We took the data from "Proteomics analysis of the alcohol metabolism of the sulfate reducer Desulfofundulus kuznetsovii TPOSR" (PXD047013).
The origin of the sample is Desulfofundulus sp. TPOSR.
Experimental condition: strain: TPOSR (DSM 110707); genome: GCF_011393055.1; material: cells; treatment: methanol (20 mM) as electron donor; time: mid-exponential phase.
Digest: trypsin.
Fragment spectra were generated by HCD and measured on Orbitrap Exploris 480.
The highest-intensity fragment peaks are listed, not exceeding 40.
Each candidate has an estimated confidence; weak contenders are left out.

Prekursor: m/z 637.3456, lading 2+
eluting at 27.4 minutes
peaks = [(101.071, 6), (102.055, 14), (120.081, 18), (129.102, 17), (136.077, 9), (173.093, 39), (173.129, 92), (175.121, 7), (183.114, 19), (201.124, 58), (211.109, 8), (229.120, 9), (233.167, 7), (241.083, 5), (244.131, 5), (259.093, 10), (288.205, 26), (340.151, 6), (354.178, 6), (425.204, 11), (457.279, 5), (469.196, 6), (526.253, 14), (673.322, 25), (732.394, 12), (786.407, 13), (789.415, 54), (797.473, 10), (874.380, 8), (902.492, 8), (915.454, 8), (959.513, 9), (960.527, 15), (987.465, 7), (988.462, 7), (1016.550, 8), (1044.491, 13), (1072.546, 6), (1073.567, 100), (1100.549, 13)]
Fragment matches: 175.12 (y1), 288.21 (y2), 732.39 (y6), 789.42 (y7), 902.49 (y8), 959.51 (y9), 1016.55 (y10), 1073.57 (y11), 201.12 (b2), 183.11 (b2-H2O), 354.18 (b5-H2O), 173.13 (a2), 229.12 (int(DI)), 102.06 (immonium E)
Rank 1: TVGGGIGSLEDIR
Match probability: 0.99
Modified residues: none
Molecular formula: C53H92N16O20
Calculated mass: 1272.6674 Da
Cleavages seen: 8 of 12